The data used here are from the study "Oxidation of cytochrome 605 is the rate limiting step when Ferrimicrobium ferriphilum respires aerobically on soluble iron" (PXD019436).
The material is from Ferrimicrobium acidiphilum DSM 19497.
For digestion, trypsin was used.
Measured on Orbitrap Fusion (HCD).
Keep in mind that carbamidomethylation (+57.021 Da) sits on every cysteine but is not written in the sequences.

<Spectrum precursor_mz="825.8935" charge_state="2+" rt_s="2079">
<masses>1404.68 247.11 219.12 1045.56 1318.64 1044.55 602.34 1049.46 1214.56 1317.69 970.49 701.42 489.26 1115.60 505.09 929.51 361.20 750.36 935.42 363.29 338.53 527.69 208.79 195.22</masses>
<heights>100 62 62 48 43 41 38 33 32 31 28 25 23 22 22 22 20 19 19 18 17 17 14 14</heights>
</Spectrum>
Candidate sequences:
1. M(ox)VSSDADEVVLQWR (prob. 99%)
PTMs: oxidation on M1
Monoisotopic mass: 1649.7719 Da
Precursor error: +0.3 ppm
Explained intensity: 64%
Backbone bonds with an ion: 8 of 13
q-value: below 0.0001
From protein: N-glycosyltransferase (FEAC_09540, A0A0D8FY92)
Location: 249-262
Taxon: Ferrimicrobium acidiphilum
Precursor neutral mass: 1649.772 Da
Order not fixed by the main ion series: M1-V2, S3-D5, E8-V9, W13-R14
Assigned peaks:
  361.20 y2
  489.26 y3
  602.34 y4
  701.42 y5
  929.51 y7
  1044.55 y8
  1115.60 y9
  1404.68 y12
  247.11 b2
  1049.46 b10
  219.12 a2
  1045.56 y8 M+1